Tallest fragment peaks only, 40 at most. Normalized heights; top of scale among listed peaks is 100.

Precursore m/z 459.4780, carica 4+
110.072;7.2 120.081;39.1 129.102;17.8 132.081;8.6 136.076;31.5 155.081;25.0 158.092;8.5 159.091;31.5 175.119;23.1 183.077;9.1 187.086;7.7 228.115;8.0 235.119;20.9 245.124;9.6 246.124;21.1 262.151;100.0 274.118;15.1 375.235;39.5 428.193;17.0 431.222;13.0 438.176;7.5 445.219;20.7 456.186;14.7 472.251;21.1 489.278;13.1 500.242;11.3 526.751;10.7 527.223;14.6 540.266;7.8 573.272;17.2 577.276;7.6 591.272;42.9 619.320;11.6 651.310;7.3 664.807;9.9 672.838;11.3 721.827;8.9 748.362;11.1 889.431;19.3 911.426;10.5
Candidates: {"EASWAKPHYEFNLSR": "good, 90%"}
Modified residues: none
Share of listed intensity explained: 81%
Bonds covered: 4 of 14
Source protein: Ligand-dependent corepressor (LCOR, Q96JN0)
Position in protein: 192-206
Taxon: Homo sapiens
Measured neutral mass: 1833.883 Da
Residues whose order the peaks leave open: E1-F11
Fragment ions: y1 at 175.12, y2 at 262.15, y3 at 375.24, y4 at 489.28, y1-NH3 at 158.09, y2-NH3 at 245.12, y4-NH3 at 472.25, y5-NH3 at 619.32, y6-NH3 at 748.36, y7-NH3 at 911.43, y9-NH3 2+ at 573.27, y11-NH3 2+ at 672.84, b2-H2O at 183.08, b4-H2O at 456.19, b5-H2O at 527.22, b8-H2O at 889.43, b8-H2O 2+ at 445.22, b9-H2O 2+ at 526.75, b10-H2O 2+ at 591.27, b11-H2O 2+ at 664.81, b12-H2O 2+ at 721.83, internal PH at 235.12, internal SW-CO at 246.12, internal SW at 274.12, imm. H at 110.07, imm. F at 120.08, imm. Y at 136.08, imm. W at 159.09

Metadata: Origin (species): Homo sapiens. Enzyme used for proteolysis: trypsin. Fragmentation type: HCD.